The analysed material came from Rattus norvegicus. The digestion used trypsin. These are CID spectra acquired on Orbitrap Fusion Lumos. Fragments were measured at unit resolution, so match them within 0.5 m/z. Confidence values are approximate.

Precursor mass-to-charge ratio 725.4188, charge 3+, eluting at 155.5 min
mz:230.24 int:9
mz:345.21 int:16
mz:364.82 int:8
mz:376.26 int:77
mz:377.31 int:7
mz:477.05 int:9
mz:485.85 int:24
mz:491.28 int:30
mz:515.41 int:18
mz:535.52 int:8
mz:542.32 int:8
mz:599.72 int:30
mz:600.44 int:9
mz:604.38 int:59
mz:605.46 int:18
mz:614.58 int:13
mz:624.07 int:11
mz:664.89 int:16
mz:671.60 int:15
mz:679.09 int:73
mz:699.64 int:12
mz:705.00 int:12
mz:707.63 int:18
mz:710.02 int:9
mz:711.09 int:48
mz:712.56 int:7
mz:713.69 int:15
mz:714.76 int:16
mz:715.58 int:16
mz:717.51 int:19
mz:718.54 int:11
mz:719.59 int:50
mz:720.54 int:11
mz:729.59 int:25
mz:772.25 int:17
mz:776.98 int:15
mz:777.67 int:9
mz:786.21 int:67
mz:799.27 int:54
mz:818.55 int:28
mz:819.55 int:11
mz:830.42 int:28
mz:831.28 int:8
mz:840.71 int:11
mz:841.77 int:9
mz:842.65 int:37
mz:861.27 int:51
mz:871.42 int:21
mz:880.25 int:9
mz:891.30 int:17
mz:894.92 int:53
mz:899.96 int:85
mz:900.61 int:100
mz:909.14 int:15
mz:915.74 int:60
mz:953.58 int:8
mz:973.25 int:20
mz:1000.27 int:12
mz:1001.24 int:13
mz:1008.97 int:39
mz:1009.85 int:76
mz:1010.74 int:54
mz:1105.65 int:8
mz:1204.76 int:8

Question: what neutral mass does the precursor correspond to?
A neutral mass of 2173.235 Da follows from (m/z − 1.00728) × 3.

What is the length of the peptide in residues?
16 amino acid residues.

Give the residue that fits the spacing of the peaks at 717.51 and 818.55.
Observed 101.04, residue mass 101.05, matched to threonine (T).

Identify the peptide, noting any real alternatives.
(tmt)-DAVGRLEVGTETIIDK(tmt) (confident)

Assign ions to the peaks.
b15++ (899.96), y1 (376.26), b11++ (679.09), b13++ (786.21), y15++ (915.74), y3 (604.38), precursor-H2O+++ (719.59), b14++ (842.65), y2 (491.28), y5 (818.55), y13++ (830.42), b12++ (729.59), b7++ (485.85), y4 (717.51), b3 (515.41), y3 13C (605.46), b1 (345.21), b13-H2O++ (776.98), b10++ (614.58), y5 13C (819.55), y4 13C (718.54), y14++ (880.25), y9 (1204.76), b5++ (364.82), y8 (1105.65), b8++ (535.52), y1 13C (377.31)

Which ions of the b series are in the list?
b1, b3, b5, b7, b8, b10, b11, b12, b13, b14 and b15.

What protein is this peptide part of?
Hydroxymethylglutaryl-CoA synthase, mitochondrial (Hmgcs2, P22791), residues 122 to 137.

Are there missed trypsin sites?
1 in total, after R5.

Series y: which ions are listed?
y1, y2, y3, y4, y5, y8, y9, y13, y14 and y15.